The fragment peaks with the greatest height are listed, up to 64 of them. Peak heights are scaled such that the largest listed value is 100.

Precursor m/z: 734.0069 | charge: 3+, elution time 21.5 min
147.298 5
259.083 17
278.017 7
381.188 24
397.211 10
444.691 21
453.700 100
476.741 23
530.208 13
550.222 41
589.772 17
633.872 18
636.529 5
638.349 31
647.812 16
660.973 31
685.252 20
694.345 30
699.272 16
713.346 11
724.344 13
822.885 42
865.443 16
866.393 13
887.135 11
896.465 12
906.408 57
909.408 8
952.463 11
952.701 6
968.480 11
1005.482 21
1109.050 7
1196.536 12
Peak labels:
906.41 y8
453.70 y8++
1005.48 y9 +V
866.39 y16++
865.44 b8
952.46 b9 +S
397.21 int. PADL
530.21 int. PDTES
Candidate: EEIPPADLSDQVPDTESETK
Posterior probability: 90%
Close rivals: none close
Modified residues: none | Formula: C92H146N22O40 | Theoretical neutral mass: 2199.0067 Da | Precursor error: -3.5 ppm | Share of listed intensity explained: 35% | Backbone bonds with an ion: 5 of 19 | Precursor neutral mass: 2198.999 Da | Order not shown by the fragments: E1-P4, P5-L8, D10-Q11, P13-K20

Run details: Taxonomy: Sus scrofa domesticus. Experimental condition: material: wound fluid from dressing; time: 24 hours post infection (day 1); extract: endogenous peptides (30 kDa filtrate). Proteolysis: trypsin. The experiment used timsTOF HT as its mass spectrometer.